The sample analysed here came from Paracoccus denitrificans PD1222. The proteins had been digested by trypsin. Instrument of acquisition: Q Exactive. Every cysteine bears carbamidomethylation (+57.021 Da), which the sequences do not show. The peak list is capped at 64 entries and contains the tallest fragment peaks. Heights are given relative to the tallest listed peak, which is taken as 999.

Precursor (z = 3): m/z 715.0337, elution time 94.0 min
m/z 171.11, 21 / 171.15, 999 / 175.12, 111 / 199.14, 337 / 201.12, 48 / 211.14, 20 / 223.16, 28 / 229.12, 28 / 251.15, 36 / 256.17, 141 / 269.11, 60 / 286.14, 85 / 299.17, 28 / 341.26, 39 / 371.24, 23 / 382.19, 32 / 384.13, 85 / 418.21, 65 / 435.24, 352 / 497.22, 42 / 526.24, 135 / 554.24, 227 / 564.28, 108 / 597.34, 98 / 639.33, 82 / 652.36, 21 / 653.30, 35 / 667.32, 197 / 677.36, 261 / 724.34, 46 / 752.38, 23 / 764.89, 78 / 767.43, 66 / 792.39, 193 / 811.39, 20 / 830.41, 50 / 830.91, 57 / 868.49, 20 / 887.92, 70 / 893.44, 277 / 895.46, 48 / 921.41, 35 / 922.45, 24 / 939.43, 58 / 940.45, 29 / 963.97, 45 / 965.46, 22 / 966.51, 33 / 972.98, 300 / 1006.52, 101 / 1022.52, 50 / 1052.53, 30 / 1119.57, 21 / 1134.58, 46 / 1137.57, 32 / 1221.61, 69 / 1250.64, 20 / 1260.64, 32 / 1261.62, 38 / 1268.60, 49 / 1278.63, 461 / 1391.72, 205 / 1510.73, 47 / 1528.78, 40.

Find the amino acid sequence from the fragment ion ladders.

Charge 3+ and m/z 715.0337 put the neutral mass of the precursor at 2142.079 Da.

Start at 19.018 (water plus a proton) and follow the y series from the C-terminus:
y1 175.12: +156.10 = R
y3 435.24: +260.12 = a gap that may be L/I + M(+15.99), or P + Y (this step gives no order)
y4 564.28: +129.04 = E
y5 677.36: +113.08 = L/I
y6 792.39: +115.03 = D
y7 893.44: +101.05 = T
y8 1006.52: +113.08 = L/I
y9 1134.58: +128.06 = Q
y10 1221.61: +87.03 = S
y11 1278.63: +57.02 = G
y12 1391.72: +113.09 = L/I
y13 1528.78: +137.06 = H
Gap between the last y ion and the whole peptide (MH+): 614.31 = residues not identified by this step

b ladder, starting at 1.007 for a proton, read from the N-terminus:
b2 199.14: +198.13 = a mass that would fit V + V
b3 256.17: +57.03 = G
b ion 752.38: +496.21 = residues not identified by this step
b ion 1137.57: +385.19 = residues not identified by this step

Joining the ladders at b 256.17 and y 1528.78: 359.14 = residues not identified by this step

That gives [198.13]G[359.14]HLGSQLTDLE[260.12]R; these steps do not settle the rest. Mass does not tell L from I, so L stands for either.

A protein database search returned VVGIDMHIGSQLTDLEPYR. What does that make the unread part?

198.13 = VV (calculated 198.137)
359.14 = IDM (calculated 359.151)
260.12 = PY (calculated 260.116)
Peptide mass: 2142.078 Da (calculated).

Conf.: secure
Fragment annotation:
ion	m/z
internal GI	171.11
a2	171.15
y1	175.12
b2	199.14
internal ID-CO	201.12
internal HI-CO	223.16
internal ID	229.12
internal HI	251.15
b3	256.17
internal MH	269.11
internal GID	286.14
internal MHI	382.19
internal DMH	384.13
y3-NH3	418.21
y3	435.24
internal IDMH	497.22
y4	564.28
y5	677.36
b7	752.38
y13++	764.89
y6	792.39
y14++	830.41
y14++ 13C	830.91
y15++	887.92
y7	893.44
y17-H2O++	963.97
y17++	972.98
y8	1006.52
y18++	1022.52
b11-H2O	1119.57
y9	1134.58
b11	1137.57
y10	1221.61
y11-NH3	1261.62
y11	1278.63
y12	1391.72
y13	1528.78